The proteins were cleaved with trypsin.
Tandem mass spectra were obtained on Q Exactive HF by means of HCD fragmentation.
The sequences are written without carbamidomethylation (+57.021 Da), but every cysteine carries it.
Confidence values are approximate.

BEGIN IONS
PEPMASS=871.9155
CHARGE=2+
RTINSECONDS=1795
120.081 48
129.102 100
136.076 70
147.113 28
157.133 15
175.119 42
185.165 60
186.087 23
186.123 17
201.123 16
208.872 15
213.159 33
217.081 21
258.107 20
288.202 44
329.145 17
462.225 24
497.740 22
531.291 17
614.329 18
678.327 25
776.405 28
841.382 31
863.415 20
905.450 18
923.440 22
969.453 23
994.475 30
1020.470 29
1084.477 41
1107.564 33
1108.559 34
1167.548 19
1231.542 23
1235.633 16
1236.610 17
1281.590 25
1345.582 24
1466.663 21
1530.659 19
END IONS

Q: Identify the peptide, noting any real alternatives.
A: LVGQNFDQYM(ox)QDLR, almost certain, 99%

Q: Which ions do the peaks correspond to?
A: 136.076 is Y immonium, 185.165 is a2, 120.081 is F immonium, 288.202 is y2, 175.119 is y1, 1084.477 is y8, 213.159 is b2, 841.382 is y6, 1020.470 is y8-CH4SO, 1281.590 is y10-CH4SO, 678.327 is y5, 1345.582 is y10, 1231.542 is y9, 969.453 is y7, 186.087 is internal GQ, 1466.663 is y12-CH4SO, 863.415 is parent-NH3^2, 1167.548 is y9-CH4SO, 1530.659 is y12, 905.450 is y7-CH4SO, 614.329 is y5-CH4SO, 531.291 is y4

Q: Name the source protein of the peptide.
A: RRM domain-containing protein (pdam_00002539, A0A3M6TS23, Pocillopora damicornis), residues 415 to 428 (not unique: other genes encoding it, 1).

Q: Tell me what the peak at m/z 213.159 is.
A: m/z 213.159: b2, the first 2 residues (LV), charge 1+.

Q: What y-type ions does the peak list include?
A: y1, y2, y4, y5, y6, y7, y8, y9, y10 and y12.